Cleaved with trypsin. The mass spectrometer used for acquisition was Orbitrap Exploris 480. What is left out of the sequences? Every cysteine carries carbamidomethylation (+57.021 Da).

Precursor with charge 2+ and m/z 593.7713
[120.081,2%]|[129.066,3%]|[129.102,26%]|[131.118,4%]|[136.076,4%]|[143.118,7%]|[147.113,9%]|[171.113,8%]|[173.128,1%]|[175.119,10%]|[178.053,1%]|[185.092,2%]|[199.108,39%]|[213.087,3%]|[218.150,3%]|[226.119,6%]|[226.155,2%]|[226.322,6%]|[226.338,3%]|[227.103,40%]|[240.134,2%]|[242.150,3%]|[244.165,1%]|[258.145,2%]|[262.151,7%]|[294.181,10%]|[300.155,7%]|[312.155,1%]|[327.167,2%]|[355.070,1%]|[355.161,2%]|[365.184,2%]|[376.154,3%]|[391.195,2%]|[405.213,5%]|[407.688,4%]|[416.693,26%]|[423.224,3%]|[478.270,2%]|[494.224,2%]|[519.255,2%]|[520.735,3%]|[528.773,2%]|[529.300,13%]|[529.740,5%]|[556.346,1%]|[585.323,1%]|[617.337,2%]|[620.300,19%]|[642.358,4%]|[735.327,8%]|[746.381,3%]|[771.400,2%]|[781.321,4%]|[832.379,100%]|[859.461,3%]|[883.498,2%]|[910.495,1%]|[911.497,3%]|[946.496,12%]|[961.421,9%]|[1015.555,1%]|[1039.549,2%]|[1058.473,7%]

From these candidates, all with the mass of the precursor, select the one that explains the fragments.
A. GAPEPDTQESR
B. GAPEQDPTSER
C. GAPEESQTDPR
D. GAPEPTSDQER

Candidate A. Count the b and y ions that match: 14 for A, 10 for B, 9 for C and 10 for D.

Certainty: confident
Peak assignments:
- 129.066: b2
- 175.119: y1
- 185.092: PD-CO internal
- 199.108: PE-CO internal
- 213.087: PD internal
- 226.119: b3
- 227.103: PE internal
- 262.151: y2
- 327.167: a4
- 355.161: b4
- 391.195: y3
- 407.688: y7-H2O²⁺
- 416.693: y7²⁺
- 519.255: y4
- 520.735: y9-H2O²⁺
- 529.740: y9²⁺
- 620.300: y5
- 735.327: y6
- 832.379: y7
- 961.421: y8
- 1058.473: y9